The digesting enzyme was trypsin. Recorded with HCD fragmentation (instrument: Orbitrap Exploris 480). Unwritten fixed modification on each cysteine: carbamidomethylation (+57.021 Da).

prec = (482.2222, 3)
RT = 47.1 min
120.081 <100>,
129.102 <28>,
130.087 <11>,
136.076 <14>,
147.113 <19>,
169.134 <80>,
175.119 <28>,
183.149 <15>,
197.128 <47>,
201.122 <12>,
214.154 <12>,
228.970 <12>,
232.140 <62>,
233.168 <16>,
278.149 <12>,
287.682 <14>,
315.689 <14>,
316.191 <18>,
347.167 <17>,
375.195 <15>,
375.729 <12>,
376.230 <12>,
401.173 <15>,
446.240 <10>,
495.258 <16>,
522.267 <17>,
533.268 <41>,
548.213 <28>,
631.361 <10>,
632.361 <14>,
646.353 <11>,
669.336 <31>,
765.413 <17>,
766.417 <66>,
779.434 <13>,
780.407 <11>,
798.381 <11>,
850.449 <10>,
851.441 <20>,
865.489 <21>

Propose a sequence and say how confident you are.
{"RDEM(ox)VEFFAER": 0.99}

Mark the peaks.
* 120.081 = immonium F
* 175.119 = y1
* 375.195 = y3
* 401.173 = b3
* 522.267 = y4
* 548.213 = b4
* 669.336 = y5
* 798.381 = y6

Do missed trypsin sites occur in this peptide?
Yes, 1; the enzyme did not cut after R1.